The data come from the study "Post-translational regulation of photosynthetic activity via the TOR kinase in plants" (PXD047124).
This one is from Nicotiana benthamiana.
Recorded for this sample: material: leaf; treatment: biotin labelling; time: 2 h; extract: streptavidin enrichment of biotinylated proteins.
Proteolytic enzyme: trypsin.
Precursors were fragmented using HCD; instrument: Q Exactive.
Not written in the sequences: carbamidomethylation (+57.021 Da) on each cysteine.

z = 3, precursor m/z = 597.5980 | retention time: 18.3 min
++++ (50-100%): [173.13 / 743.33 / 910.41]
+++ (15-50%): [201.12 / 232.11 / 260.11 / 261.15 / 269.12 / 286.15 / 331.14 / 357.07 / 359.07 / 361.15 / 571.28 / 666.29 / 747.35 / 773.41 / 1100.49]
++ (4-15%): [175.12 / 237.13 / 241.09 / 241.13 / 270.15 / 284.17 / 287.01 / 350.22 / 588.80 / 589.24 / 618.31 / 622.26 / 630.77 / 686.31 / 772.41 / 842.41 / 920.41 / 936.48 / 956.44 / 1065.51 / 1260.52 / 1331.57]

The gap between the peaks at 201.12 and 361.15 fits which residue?
The residue mass of cysteine (C) with carbamidomethylation is 160.03, which matches the gap of 160.03.

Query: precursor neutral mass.
1789.772 Da, the result of (m/z minus 1.00728) times 3.

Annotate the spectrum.
284.17 -> y2 +HK, 571.28 -> y5 +GTE, 286.15 -> y5^2, 686.31 -> y6 +D, 743.33 -> y7 +G, 842.41 -> y8 +V, 956.44 -> y9 +N, 1100.49 -> y11 +GS, 1260.52 -> y12 +C, 630.77 -> y12^2, 1331.57 -> y13 +A, 666.29 -> y13^2, 201.12 -> b2 +SL, 361.15 -> b3 +C, 622.26 -> y12-NH3^2, 173.13 -> a2, 232.11 -> internal-CV-CO, 260.11 -> internal-CV, 331.14 -> internal-CVA

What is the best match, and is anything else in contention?
SLCVACGSNVGDGTEHK - 0.99

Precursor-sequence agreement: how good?
Against the calculated m/z of 597.5981, the error is -0.1 ppm.

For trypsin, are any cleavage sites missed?
Zero.